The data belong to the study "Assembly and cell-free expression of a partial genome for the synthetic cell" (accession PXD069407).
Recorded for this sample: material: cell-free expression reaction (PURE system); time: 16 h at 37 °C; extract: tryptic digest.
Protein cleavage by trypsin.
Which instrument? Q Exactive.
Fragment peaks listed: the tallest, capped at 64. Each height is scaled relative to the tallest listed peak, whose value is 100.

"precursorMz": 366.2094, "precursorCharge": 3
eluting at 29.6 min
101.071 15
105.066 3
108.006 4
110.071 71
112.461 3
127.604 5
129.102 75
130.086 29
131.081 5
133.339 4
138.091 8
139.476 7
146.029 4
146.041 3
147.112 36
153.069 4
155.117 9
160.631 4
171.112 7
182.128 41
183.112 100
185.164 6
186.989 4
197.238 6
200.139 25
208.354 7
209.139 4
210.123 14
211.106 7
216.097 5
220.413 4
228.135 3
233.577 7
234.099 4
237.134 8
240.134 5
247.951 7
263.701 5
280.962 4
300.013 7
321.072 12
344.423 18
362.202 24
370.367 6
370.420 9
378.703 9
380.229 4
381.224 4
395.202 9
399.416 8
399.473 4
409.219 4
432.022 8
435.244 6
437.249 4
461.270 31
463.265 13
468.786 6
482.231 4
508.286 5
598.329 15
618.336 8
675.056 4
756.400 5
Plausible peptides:
1. QVLGTHVSQK [near certain]
Chemical formula: C47H81N15O15
Mass error: +2.5 ppm
Share of listed intensity explained: 50%
Cleavages seen: 7 of 9
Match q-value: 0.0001
Measured neutral mass: 1095.606 Da
Ions assigned:
129.102,y1-H2O+
110.071,imm(H)
147.112,y1+
461.270,y4+
130.086,y1-NH3+
200.139,a2+
362.202,y3+
101.071,a1+
598.329,y5+
210.123,b2-H2O+
378.703,y7++
395.202,int GTHV
138.091,y2++
618.336,b6-H2O+
211.106,b2-NH3+
435.244,y8++
756.400,y7+
380.229,b4-H2O+
409.219,int LGTH
228.135,b2+